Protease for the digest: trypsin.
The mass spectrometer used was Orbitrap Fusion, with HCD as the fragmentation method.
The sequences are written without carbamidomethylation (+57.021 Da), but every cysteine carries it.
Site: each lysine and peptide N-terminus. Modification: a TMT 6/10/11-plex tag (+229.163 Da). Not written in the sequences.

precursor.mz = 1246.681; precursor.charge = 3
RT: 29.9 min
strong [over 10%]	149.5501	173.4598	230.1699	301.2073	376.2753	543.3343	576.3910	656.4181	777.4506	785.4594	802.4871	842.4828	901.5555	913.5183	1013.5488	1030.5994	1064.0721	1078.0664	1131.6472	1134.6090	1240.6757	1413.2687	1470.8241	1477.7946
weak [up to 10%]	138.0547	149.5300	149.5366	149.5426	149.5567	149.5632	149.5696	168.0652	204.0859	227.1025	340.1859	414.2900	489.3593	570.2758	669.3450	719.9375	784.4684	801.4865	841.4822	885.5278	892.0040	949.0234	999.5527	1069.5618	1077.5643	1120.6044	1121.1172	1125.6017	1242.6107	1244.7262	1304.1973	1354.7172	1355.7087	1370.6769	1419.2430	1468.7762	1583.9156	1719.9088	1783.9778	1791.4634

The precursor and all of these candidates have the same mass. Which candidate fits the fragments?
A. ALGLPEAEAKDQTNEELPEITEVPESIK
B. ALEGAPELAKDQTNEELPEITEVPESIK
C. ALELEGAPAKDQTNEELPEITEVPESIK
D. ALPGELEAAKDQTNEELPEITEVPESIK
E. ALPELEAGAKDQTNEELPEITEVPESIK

Which one? C, ALELEGAPAKDQTNEELPEITEVPESIK.

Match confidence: very high
Ion assignments: {"y1": 376.2753, "y2": 489.3593, "y3": 576.3910, "y5": 802.4871, "y6": 901.5555, "y7": 1030.5994, "y8": 1131.6472, "y9": 1244.7262, "y11": 1470.8241, "y12": 1583.9156, "y21 2+": 1413.2687, "b1": 301.2073, "b2": 414.2900, "b3": 543.3343, "b4": 656.4181, "b5": 785.4594, "b6": 842.4828, "b7": 913.5183, "b10 2+": 719.9375, "b11 2+": 777.4506, "b12 2+": 841.4822, "b13 2+": 892.0040, "b14 2+": 949.0234, "b15 2+": 1013.5488, "b16 2+": 1078.0664, "b17 2+": 1134.6090, "b20 2+": 1304.1973, "b21 2+": 1354.7172, "b22 2+": 1419.2430, "b23 2+": 1468.7762, "b16-NH3 2+": 1069.5618, "b17-H2O 2+": 1125.6017, "a7": 885.5278, "prec-H2O 3+": 1240.6757, "internal-PE": 227.1025, "internal-ELP": 340.1859, "internal-PEITE": 570.2758, "internal-PEITEV": 669.3450, "cleaved tag": 230.1699}